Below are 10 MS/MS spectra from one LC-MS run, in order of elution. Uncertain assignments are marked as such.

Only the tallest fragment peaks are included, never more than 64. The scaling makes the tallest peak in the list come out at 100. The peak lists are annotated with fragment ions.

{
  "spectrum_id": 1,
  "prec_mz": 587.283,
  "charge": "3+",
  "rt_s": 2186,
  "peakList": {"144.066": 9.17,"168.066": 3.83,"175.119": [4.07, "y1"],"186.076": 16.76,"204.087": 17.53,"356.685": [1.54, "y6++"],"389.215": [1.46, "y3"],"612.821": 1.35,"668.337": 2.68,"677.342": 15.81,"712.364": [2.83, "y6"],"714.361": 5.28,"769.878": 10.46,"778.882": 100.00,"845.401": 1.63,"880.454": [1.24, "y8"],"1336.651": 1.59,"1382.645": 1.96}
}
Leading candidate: ET(+203.08)RS(+203.08)PAPPEVDR
Probability correct: 30%

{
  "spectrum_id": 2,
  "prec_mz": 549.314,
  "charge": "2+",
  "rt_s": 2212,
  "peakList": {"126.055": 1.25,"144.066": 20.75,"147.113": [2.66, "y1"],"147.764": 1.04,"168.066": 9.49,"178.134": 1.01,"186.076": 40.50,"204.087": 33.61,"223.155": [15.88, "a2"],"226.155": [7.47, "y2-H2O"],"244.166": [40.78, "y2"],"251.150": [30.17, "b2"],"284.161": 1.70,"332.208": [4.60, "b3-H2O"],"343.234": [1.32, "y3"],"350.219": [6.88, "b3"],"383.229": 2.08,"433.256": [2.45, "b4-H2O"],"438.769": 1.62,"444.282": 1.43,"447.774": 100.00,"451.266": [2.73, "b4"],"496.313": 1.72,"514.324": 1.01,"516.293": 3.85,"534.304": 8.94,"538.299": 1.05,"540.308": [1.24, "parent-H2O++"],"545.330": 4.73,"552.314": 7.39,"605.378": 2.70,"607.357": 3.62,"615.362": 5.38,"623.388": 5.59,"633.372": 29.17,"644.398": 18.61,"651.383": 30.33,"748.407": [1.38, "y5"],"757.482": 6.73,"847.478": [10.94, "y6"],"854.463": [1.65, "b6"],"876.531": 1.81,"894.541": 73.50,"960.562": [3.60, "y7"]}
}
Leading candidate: HLVTT(+203.08)VPK
Probability correct: 40%
Runners-up: HLVT(+203.08)TVPK 10%

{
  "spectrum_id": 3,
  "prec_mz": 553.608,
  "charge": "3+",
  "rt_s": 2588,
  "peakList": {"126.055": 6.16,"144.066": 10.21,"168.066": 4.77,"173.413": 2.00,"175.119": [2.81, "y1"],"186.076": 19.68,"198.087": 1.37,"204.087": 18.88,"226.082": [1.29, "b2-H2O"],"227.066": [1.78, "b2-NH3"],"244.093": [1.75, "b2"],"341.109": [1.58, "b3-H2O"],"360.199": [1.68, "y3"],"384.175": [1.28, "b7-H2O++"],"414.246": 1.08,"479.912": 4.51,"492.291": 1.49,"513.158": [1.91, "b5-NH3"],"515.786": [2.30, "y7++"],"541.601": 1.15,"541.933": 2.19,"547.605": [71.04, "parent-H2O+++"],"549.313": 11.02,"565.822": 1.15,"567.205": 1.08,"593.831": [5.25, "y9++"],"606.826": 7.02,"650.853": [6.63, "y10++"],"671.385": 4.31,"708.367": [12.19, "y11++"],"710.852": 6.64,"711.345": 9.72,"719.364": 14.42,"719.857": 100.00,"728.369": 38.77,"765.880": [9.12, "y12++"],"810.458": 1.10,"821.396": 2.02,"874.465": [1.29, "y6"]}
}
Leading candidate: QDDNGVRPT(+203.08)IGQR
Probability correct: 50%
Runners-up: QDDN(+203.08)GVRPTIGQR 25%

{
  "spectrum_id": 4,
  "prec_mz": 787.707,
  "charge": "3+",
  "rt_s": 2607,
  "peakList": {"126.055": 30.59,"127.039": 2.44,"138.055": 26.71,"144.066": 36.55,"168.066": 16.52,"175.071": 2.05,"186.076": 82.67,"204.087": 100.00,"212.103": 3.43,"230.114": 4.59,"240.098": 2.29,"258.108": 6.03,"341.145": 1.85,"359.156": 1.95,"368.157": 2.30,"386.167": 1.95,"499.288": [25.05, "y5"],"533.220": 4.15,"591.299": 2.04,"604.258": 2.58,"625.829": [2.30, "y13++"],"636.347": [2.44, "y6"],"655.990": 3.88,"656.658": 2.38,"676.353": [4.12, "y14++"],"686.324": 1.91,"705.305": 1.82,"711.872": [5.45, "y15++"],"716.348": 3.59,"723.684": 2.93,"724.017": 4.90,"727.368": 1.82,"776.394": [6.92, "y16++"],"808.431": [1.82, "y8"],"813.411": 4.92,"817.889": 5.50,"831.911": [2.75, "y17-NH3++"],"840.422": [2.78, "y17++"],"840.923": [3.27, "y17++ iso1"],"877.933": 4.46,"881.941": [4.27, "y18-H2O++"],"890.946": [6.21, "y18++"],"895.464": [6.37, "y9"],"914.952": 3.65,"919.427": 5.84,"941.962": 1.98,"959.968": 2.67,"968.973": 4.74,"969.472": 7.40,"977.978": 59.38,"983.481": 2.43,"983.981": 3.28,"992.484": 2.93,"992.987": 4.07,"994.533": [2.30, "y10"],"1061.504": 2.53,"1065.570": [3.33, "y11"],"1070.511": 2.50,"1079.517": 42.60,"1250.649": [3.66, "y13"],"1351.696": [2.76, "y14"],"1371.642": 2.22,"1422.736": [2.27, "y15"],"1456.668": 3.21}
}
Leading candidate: S(+203.08)S(+203.08)TQEATGQAVSTAHPPTGK
Probability correct: 15%
Runners-up: SS(+203.08)T(+203.08)QEATGQAVSTAHPPTGK 10%; S(+203.08)ST(+203.08)QEATGQAVSTAHPPTGK 10%

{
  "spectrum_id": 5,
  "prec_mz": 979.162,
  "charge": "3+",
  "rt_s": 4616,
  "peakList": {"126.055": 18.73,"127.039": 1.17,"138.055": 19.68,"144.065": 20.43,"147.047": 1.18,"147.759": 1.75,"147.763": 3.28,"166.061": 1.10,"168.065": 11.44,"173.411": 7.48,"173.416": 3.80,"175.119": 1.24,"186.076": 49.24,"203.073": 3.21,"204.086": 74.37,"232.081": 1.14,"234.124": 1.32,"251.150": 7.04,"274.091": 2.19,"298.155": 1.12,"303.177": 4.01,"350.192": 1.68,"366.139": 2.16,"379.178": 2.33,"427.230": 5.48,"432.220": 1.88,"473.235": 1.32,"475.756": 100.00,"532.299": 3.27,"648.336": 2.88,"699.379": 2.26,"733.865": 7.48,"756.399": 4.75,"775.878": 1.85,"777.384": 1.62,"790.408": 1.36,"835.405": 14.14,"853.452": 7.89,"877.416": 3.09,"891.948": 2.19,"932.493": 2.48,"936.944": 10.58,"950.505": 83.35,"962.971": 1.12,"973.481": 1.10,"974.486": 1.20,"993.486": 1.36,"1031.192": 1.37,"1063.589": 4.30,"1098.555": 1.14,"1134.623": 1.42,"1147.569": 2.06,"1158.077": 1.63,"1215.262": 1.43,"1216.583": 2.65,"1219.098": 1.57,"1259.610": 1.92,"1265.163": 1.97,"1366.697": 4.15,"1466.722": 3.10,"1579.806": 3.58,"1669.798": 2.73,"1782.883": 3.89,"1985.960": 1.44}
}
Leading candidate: unidentified

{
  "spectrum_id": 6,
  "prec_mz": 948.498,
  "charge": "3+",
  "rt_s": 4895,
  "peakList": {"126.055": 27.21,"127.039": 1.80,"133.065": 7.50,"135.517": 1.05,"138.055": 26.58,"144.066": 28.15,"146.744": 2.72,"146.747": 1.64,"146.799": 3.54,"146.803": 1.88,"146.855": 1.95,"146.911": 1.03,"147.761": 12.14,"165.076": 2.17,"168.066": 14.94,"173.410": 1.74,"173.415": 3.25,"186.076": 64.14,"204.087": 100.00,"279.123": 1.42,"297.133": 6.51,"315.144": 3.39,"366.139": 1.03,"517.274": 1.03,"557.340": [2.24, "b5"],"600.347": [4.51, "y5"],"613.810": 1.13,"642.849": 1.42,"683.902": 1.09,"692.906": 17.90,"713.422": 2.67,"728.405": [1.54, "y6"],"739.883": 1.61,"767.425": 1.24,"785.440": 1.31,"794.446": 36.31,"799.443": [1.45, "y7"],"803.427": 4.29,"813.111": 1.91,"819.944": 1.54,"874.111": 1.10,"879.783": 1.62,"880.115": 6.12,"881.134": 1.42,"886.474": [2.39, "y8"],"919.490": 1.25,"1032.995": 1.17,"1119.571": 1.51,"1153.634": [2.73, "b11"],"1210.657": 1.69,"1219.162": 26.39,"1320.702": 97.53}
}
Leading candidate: ISSLRPQGLSNPS(+203.08)T(+203.08)LSAQPQLSR
Probability correct: 20%
Runners-up: ISSLRPQGLS(+203.08)N(+203.08)PSTLSAQPQLSR 5%

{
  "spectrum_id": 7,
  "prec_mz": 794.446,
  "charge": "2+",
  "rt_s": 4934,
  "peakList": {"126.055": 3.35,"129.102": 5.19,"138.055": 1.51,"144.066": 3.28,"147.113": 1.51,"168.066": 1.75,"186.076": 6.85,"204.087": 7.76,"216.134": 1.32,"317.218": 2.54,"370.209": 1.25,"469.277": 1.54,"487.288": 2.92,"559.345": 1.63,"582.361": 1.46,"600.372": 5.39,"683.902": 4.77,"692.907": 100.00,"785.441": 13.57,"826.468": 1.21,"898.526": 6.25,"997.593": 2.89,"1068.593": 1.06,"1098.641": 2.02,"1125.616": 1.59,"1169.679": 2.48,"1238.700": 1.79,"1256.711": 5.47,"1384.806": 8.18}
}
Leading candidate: unassigned

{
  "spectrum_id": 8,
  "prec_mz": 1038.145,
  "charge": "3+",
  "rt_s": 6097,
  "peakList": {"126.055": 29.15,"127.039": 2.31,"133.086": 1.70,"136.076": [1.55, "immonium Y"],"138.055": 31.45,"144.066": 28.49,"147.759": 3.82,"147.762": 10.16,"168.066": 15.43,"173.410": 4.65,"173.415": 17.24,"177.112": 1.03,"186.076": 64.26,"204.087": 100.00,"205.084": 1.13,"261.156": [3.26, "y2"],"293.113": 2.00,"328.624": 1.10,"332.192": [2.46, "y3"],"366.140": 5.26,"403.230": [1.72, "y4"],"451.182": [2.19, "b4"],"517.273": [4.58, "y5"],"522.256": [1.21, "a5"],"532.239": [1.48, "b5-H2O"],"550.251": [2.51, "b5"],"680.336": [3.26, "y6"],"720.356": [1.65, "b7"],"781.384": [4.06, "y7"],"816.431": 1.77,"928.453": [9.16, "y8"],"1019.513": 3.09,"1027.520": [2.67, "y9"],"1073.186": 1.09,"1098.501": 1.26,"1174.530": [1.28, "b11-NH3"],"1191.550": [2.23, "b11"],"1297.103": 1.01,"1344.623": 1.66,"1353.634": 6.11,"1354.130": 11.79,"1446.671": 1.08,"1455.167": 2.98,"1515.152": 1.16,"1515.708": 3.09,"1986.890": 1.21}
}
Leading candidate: GTYEVGLEDNIGS(+203.08)NT(+203.08)EVFTYNAANK
Probability correct: 20%
Runners-up: GTYEVGLEDNIGSN(+203.08)T(+203.08)EVFTYNAANK 10%; GTYEVGLEDNIGS(+203.08)N(+203.08)TEVFTYNAANK 10%

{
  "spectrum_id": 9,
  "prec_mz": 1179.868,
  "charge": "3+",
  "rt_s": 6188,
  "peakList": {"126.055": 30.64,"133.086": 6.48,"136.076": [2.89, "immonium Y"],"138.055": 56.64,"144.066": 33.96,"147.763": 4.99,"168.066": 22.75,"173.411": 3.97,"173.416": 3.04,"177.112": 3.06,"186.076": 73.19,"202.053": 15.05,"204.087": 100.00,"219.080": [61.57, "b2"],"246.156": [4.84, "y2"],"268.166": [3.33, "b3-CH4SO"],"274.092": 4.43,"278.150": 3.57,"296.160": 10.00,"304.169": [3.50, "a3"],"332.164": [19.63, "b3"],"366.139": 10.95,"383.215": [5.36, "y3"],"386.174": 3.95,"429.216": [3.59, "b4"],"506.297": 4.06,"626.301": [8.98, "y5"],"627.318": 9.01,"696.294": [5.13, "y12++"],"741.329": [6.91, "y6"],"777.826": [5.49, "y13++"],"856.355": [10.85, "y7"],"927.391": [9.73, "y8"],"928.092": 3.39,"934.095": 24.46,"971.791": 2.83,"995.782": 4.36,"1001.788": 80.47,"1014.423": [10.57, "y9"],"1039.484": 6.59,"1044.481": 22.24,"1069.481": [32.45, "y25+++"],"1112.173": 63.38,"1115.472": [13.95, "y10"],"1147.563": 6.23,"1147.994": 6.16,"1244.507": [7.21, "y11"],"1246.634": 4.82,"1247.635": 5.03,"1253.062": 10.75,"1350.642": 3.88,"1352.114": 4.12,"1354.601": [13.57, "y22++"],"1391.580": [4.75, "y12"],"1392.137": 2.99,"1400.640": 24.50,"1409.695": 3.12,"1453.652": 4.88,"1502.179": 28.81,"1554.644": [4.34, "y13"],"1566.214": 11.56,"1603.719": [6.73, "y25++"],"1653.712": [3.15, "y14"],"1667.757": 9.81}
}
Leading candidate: AM(+15.99)IPPT(+203.08)PLPT(+203.08)NDVDVYFETSADDNEHAR
Probability correct: 50%
Runners-up: AM(+15.99)IPPT(+203.08)PLPTN(+203.08)DVDVYFETSADDNEHAR 25%; AM(+15.99)IPPTPLPT(+203.08)N(+203.08)DVDVYFETSADDNEHAR 10%

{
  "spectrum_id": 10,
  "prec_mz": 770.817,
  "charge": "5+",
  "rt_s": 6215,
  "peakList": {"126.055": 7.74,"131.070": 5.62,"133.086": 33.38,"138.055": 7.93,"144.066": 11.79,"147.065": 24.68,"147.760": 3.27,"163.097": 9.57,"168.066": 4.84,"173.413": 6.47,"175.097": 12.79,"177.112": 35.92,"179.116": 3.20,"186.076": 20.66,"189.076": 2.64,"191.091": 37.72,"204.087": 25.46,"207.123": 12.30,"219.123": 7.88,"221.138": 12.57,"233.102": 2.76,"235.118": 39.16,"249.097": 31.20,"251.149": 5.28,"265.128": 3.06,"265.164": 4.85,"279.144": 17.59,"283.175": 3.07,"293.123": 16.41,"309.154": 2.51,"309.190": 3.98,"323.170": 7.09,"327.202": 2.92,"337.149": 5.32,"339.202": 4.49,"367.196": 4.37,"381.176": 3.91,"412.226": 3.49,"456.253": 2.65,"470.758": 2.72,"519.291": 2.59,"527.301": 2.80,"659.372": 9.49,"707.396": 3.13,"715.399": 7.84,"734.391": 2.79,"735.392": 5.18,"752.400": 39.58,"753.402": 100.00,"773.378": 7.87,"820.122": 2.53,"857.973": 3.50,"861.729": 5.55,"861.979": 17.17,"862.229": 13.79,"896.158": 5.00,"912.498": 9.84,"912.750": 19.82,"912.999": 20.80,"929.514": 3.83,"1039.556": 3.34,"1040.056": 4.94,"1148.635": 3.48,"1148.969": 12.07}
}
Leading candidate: none found

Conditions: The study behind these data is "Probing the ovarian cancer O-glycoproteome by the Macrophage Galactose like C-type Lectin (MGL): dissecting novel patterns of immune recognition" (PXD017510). Material from Homo sapiens was analysed. Experimental condition: strain: OVCAR-3; material: secretome (conditioned culture medium); genotype: COSMC knockout (SimpleCell); medium: RPMI 1640 with 10% fetal calf serum; health: ovarian cancer; extract: VVA lectin weak affinity chromatography Tn-glycopeptide enrichment. The proteins were cleaved with trypsin. Peptides were fragmented with HCD and the spectra were recorded on Orbitrap Fusion.